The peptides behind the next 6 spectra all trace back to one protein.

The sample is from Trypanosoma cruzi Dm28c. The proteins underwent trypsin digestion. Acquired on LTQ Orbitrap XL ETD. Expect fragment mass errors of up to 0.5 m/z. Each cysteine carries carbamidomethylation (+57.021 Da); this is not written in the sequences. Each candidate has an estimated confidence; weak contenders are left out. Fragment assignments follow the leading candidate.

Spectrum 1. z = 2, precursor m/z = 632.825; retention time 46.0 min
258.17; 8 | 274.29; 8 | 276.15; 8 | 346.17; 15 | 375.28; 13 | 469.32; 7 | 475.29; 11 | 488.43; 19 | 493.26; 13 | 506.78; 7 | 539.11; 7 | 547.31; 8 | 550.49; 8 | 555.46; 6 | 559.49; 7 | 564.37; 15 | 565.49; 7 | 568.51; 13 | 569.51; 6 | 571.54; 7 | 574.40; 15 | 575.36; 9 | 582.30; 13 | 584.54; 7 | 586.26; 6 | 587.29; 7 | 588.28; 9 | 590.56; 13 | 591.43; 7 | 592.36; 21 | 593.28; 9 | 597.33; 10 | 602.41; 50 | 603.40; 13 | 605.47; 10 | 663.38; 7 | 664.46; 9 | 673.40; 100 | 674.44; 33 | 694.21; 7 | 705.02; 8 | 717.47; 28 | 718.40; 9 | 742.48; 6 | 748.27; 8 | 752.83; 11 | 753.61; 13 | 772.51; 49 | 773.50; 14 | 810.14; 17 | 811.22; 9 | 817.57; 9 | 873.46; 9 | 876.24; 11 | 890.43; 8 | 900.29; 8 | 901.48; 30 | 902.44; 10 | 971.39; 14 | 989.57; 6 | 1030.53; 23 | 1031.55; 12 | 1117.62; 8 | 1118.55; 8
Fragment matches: 258.17 (y2-H2O+), 276.15 (y2+), 346.17 (b3-H2O+), 375.28 (y3+), 475.29 (b4-H2O+), 488.43 (y4+), 493.26 (b4+), 506.78 (y9-H2O++), 559.49 (y10++), 564.37 (a5+), 574.40 (b5-H2O+), 584.54 (y5-H2O+), 592.36 (b5+), 593.28 (b5+ 13C), 602.41 (y5+), 603.40 (y5+ 13C), 663.38 (b6+), 673.40 (y6+), 674.44 (y6+ 13C), 772.51 (y7+), 773.50 (y7+ 13C), 873.46 (b8-NH3+), 890.43 (b8+), 901.48 (y8+), 902.44 (y8+ 13C), 989.57 (b9+), 1030.53 (y9+), 1031.55 (y9+ 13C), 1117.62 (y10+), 1118.55 (b10+)
Best candidate: FSEEVANIVEK
Est. probability: 0.99

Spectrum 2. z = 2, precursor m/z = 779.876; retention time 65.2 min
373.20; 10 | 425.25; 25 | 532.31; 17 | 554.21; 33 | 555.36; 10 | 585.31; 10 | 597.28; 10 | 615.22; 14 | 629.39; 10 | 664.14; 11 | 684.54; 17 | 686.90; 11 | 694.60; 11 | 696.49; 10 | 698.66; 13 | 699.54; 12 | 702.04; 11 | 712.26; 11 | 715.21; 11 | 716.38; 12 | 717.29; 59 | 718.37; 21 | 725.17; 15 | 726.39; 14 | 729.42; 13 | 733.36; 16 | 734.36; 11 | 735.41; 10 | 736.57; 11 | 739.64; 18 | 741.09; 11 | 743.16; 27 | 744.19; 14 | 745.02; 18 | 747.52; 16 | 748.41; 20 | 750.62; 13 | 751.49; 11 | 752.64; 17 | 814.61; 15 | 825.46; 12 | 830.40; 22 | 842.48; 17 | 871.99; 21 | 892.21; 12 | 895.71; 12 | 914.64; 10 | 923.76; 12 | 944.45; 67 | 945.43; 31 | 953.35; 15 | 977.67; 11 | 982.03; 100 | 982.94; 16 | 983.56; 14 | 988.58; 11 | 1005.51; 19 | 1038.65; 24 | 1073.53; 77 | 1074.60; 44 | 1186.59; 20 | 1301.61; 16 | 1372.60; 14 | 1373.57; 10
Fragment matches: 373.20 (b4+), 425.25 (y3+), 554.21 (y4+), 555.36 (y4+ 13C), 597.28 (b6-H2O+), 615.22 (b6+), 686.90 (y11++), 712.26 (b7-NH3+), 717.29 (y5+), 718.37 (y5+ 13C), 729.42 (b7+), 825.46 (b8-NH3+), 830.40 (y6+), 842.48 (b8+), 944.45 (y7+), 945.43 (y7+ 13C), 1005.51 (b9+), 1073.53 (y8+), 1074.60 (y8+ 13C), 1186.59 (y9+), 1301.61 (y10+), 1372.60 (y11+), 1373.57 (y11+ 13C)
Best candidate: VSADLENLYEFMK
Est. probability: 0.99

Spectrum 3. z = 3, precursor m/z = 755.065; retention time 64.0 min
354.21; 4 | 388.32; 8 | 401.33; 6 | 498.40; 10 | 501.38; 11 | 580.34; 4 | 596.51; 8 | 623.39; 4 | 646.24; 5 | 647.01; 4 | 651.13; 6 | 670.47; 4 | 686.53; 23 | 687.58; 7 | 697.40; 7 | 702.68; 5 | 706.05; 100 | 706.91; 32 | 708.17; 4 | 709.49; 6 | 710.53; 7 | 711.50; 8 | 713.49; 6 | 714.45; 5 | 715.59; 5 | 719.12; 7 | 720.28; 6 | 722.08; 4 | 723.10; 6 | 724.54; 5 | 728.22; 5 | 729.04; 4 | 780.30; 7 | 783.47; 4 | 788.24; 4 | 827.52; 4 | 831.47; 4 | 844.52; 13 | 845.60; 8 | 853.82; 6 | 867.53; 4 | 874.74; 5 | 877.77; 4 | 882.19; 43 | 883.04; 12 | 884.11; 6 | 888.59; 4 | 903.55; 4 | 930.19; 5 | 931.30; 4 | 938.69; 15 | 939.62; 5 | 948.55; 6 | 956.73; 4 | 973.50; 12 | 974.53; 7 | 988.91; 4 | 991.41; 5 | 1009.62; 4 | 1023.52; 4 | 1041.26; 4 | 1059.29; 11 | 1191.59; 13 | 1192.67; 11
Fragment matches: 388.32 (y3+), 498.40 (b5+), 501.38 (y4+), 686.53 (y6+), 687.58 (y6+ 13C), 713.49 (b7+), 827.52 (y8-NH3+), 844.52 (y8+), 845.60 (y8+ 13C), 882.19 (b17++), 938.69 (b18++), 973.50 (y9+ or b9-H2O+), 1059.29 (b20++), 1191.59 (b11+), 1192.67 (b11+ 13C)
Best candidate: LSALISQYDEAVESANAIQLK
Est. probability: 0.99

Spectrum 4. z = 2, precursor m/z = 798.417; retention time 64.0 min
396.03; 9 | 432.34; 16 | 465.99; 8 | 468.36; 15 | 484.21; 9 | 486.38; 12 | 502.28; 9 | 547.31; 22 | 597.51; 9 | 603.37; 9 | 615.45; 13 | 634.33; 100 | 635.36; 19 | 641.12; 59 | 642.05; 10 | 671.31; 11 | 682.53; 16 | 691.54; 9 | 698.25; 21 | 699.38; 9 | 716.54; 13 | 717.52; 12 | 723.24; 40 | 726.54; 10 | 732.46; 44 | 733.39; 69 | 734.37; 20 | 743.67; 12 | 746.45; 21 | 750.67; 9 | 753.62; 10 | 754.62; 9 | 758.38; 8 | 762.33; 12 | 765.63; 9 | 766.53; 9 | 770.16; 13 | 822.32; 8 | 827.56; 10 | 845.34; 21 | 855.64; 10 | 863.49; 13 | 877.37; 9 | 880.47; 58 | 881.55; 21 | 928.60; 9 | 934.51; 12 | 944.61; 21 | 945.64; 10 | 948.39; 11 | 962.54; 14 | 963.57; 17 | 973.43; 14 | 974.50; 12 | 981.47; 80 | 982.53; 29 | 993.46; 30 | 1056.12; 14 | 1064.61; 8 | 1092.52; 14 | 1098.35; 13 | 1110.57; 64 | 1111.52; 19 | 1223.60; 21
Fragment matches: 432.34 (y4+), 468.36 (b5-H2O+), 486.38 (b5+), 547.31 (y5+), 615.45 (b6+), 634.33 (y6+), 635.36 (y6+ 13C), 691.54 (y13++), 733.39 (y7+), 734.37 (y7+ 13C), 863.49 (b8+), 880.47 (y8+), 881.55 (y8+ 13C), 944.61 (b9-H2O+), 945.64 (b9-H2O+ 13C), 962.54 (b9+), 981.47 (y9+), 982.53 (y9+ 13C), 1092.52 (y10-H2O+), 1110.57 (y10+), 1111.52 (y10+ 13C), 1223.60 (y11+)
Best candidate: LTSALETFVSDSIGR
Est. probability: 0.99

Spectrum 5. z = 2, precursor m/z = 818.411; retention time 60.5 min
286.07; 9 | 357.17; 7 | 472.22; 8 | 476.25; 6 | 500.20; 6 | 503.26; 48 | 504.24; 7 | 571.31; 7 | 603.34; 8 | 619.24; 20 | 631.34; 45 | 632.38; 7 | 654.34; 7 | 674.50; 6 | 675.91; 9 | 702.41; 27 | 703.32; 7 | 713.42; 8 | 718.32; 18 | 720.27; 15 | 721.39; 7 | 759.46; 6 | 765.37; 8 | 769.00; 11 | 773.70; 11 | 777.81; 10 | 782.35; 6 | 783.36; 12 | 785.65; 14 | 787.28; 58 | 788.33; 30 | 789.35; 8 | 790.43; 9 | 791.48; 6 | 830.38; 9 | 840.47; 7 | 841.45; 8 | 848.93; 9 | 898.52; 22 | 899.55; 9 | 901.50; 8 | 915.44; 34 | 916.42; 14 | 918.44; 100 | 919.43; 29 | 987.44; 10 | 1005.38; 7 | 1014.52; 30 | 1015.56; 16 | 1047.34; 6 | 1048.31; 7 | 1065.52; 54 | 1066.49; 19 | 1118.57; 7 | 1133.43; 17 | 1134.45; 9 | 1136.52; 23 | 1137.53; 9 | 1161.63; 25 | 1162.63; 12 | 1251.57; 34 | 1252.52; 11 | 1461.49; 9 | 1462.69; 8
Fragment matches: 286.07 (b3+), 357.17 (a4+), 472.22 (a5+), 500.20 (b5+), 503.26 (y4+), 504.24 (y4+ 13C), 571.31 (b6+), 631.34 (y5+), 632.38 (y5+ 13C), 675.91 (y11++), 702.41 (y12-H2O++), 718.32 (b7+), 769.00 (y13++), 901.50 (y7-NH3+), 918.44 (y7+), 919.43 (y7+ 13C), 987.44 (b9-H2O+), 1005.38 (b9+), 1065.52 (y8+), 1066.49 (y8+ 13C), 1118.57 (y9-H2O+), 1133.43 (b10+), 1134.45 (b10+ 13C), 1136.52 (y9+), 1137.53 (y9+ 13C), 1251.57 (y10+), 1252.52 (y10+ 13C)
Best candidate: VDAVDAFTWQSQLR
Est. probability: 0.99

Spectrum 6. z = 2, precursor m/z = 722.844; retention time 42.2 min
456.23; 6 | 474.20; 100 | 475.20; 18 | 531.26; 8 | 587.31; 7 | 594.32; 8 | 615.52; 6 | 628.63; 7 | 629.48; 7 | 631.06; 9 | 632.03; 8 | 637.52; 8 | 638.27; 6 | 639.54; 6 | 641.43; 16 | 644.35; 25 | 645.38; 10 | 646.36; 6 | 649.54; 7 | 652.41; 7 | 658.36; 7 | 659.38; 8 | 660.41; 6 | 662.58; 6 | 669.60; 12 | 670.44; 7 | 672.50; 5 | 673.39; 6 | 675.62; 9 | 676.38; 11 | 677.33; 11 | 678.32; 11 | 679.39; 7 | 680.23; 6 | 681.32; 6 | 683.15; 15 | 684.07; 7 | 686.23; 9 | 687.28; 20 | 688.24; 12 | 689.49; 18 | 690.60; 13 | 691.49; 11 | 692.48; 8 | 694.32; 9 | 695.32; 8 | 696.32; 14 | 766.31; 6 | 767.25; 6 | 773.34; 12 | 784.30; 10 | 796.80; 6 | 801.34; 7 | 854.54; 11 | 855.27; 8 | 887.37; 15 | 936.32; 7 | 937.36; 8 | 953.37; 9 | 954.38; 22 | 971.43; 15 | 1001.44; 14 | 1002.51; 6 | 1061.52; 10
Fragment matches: 456.23 (y4-H2O+), 474.20 (y4+), 475.20 (y4+ 13C), 587.31 (y5+), 594.32 (y10++), 644.35 (y6+), 645.38 (y6+ 13C), 673.39 (y12++), 773.34 (y7+), 784.30 (b7-NH3+), 801.34 (b7+), 887.37 (y8+), 953.37 (b9-H2O+), 954.38 (b9-NH3+), 971.43 (b9+), 1001.44 (y9+), 1002.51 (y9+ 13C)
Best candidate: VASWNNEGLPSDR
Est. probability: 0.99

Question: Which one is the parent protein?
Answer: AAA+ ATPase domain-containing protein (TCDM_04102, V5DIG4).